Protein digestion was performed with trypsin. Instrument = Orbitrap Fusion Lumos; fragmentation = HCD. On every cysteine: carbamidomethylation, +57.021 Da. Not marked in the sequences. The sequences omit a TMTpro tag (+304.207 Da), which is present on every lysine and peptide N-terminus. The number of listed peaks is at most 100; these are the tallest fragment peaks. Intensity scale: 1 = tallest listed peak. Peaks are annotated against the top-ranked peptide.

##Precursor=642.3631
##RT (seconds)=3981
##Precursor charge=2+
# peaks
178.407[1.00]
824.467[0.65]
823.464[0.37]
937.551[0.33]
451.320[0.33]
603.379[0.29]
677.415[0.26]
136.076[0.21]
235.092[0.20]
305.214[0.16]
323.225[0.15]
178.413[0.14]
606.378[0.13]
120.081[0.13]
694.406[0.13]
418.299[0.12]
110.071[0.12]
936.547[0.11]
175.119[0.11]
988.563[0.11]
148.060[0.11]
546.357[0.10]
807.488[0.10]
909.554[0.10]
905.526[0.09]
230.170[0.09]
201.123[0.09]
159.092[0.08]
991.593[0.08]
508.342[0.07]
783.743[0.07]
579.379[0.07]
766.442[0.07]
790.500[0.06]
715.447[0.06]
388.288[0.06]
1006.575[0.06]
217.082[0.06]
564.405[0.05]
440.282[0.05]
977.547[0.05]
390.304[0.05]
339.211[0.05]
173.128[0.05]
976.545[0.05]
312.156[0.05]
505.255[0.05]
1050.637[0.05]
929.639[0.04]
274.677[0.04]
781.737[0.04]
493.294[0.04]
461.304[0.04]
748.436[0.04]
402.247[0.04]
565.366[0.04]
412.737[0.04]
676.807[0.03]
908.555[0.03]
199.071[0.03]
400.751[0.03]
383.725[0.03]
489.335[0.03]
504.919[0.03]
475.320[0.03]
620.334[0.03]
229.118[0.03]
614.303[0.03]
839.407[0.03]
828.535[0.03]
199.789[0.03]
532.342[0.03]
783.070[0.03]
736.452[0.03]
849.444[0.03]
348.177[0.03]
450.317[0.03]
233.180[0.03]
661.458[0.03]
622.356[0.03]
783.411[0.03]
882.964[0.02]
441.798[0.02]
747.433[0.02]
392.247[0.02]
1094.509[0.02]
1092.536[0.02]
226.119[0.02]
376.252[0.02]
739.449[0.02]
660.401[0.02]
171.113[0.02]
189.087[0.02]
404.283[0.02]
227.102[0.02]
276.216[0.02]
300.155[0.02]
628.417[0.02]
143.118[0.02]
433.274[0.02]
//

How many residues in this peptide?
10 residues long.

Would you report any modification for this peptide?
No, there is none to report.

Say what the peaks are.
148.060 → y1
235.092 → y2
348.177 → y3
418.299 → b1
475.320 → b2
546.357 → b3
603.379 → b4
766.442 → b5
823.464 → b6
936.547 → b7
217.082 → y2-H2O
748.436 → b5-H2O
390.304 → a1
908.555 → a7
136.076 → Y immonium
305.214 → tag ion

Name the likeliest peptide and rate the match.
LGAGYGLLSE
Assignment confidence: very strong, 99%
Alternative assignments: none in contention

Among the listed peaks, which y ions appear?
y1, y2 and y3.

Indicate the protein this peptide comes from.
Cdc42-interacting protein 4 (TRIP10, Q15642), residues 227 to 236.